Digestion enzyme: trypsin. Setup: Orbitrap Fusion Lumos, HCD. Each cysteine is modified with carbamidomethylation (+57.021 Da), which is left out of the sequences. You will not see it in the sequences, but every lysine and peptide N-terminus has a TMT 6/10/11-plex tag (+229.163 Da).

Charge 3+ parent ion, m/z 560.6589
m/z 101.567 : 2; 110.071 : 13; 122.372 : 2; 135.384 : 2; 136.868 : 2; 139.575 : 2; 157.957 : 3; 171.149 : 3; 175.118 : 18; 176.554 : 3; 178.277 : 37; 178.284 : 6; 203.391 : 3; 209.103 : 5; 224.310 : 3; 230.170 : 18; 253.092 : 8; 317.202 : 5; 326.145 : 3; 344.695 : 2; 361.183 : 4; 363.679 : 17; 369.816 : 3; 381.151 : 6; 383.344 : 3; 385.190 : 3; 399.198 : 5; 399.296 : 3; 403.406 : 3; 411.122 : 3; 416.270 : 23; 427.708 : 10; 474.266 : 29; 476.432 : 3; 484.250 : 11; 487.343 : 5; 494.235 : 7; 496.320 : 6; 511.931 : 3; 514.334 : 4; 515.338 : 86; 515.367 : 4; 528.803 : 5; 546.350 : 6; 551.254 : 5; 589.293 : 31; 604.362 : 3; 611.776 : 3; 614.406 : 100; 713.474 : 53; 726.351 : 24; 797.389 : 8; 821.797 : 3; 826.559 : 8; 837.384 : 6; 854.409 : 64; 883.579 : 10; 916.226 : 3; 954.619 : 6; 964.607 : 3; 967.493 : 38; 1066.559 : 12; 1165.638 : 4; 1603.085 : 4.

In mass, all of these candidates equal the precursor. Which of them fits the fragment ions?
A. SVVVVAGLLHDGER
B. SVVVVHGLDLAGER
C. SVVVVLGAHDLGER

C, sequence SVVVVLGAHDLGER.

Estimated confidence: 99%
Assignments: 110.071 H immonium | 175.118 y1 | 209.103 int AH | 230.170 cleaved tag | 253.092 int HD | 317.202 b1 | 361.183 y3 | 363.679 y6^2 | 381.151 int GAHD | 399.198 y7^2 | 416.270 b2 | 427.708 y8^2 | 474.266 y4 | 484.250 y9^2 | 487.343 a3 | 515.338 b3 | 589.293 y5 | 614.406 b4 | 713.474 b5 | 726.351 y6 | 797.389 y7 | 826.559 b6 | 837.384 y8-NH3 | 854.409 y8 | 883.579 b7 | 954.619 b8 | 967.493 y9 | 1066.559 y10 | 1165.638 y11